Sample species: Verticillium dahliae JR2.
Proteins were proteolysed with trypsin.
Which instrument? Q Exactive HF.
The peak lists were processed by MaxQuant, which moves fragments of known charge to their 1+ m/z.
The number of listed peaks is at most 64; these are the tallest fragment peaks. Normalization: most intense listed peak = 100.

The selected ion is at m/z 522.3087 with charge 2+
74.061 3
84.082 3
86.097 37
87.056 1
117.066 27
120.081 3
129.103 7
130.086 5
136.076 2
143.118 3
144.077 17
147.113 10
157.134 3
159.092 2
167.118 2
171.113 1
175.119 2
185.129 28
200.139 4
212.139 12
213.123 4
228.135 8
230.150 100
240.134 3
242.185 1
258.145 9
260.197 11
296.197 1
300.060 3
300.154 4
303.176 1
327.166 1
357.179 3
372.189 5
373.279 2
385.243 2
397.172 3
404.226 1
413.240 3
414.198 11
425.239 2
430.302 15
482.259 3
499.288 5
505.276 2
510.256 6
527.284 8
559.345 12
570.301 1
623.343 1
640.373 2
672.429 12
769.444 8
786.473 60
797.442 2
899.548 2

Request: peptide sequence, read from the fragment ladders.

A neutral mass of 1042.603 Da follows from the precursor at m/z 522.3087 with charge 2+.

y ladder (C-terminus first), start = water + proton (19.018):
y1 147.113: +128.095 = K
y2 260.197: +113.084 = L/I
y3 373.279: +113.082 = L/I
y4 430.302: +57.023 = G
y5 559.345: +129.043 = E
y6 672.429: +113.084 = L/I
y7 786.473: +114.044 = N
y8 899.548: +113.075 = L/I
From the last y ion to the whole peptide (MH+): 144.06 = S with the terminal +57.02

b-ion ladder, read starting at the N-terminus, from a single proton (1.007):
b2 258.145: +257.138 = a gap, perhaps E + K, or R + T
b3 372.189: +114.044 = N

Answer: the peptide is [+57.0215]-SINLEGLLK, with calculated mass 1042.602 Da. These steps cannot tell L from I.

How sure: 0.85
Annotation:
immonium K-NH3: 84.08
immonium L/I: 86.10
immonium N: 87.06
a1: 117.07
y1-H2O: 129.10
y1-NH3: 130.09
GL-CO internal: 143.12
y1: 147.11
GL internal: 171.11
IN-CO internal: 200.14
IN internal: 228.14
a2: 230.15
b2-H2O: 240.13
y2-H2O: 242.19
b2: 258.15
y2: 260.20
LEG internal: 300.15
NLE internal: 357.18
b3: 372.19
y3: 373.28
LEGL internal: 413.24
NLEG internal: 414.20
y4: 430.30
y5: 559.35
y6: 672.43
y7-NH3: 769.44
y7: 786.47
y8: 899.55